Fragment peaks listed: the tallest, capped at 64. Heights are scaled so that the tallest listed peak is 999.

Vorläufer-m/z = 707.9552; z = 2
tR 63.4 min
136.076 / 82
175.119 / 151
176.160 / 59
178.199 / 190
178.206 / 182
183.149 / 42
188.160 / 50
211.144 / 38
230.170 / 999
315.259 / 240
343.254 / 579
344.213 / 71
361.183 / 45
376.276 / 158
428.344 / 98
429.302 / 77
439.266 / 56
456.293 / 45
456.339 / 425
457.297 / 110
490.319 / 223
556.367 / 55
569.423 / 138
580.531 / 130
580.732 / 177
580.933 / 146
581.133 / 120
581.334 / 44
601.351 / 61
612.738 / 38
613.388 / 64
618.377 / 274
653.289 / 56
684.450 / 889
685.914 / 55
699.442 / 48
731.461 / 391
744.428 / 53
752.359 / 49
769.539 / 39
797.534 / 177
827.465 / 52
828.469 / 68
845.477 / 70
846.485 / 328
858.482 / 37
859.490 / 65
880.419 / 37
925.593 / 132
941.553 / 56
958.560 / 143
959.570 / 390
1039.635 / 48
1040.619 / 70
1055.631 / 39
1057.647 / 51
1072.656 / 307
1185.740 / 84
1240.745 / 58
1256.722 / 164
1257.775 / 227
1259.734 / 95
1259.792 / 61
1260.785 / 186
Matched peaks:
* 230.170 = tag ion
* 684.450 = b4
* 343.254 = b1
* 456.339 = b2
* 731.461 = y4
* 959.570 = y6
* 846.485 = y5
* 1072.656 = y7
* 618.377 = y3
* 315.259 = a1
* 490.319 = y2
* 797.534 = b5
* 376.276 = y1
* 569.423 = b3
* 925.593 = b6
* 428.344 = a2
* 601.351 = y3-NH3
* 941.553 = y6-H2O
* 699.442 = parent-NH3(2+)
* 1039.635 = b7
* 1055.631 = y7-NH3
* 769.539 = a5
Match: [+229.1629]-LILDIQNK[+229.1629], secure, 99%
Modified residues: a TMT 6/10/11-plex tag on the N-terminus and a TMT 6/10/11-plex tag on K8; Chemical formula: C59[13C]8H117N13[15N]2O17; Monoisotopic mass: 1413.8961 Da; Bond coverage: 7 of 7; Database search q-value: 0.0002; From protein: Apolipoprotein B-100 (Apob, E9Q414); Protein positions: 1092-1099; Neutral mass: 1413.896 Da; Residues the ladder does not order: none

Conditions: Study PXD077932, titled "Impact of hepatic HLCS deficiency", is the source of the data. The sample under study is from Mus musculus. Experimental condition: run type: fraction series; material: liver; genotype: Hlcs floxed; time: 24 h fasted; tmt mix: eGFP-injected control and iCre-injected Hlcs liver knockout; fraction: 12. For digestion, trypsin was used. Spectra from Orbitrap Fusion Lumos, fragmentation method HCD.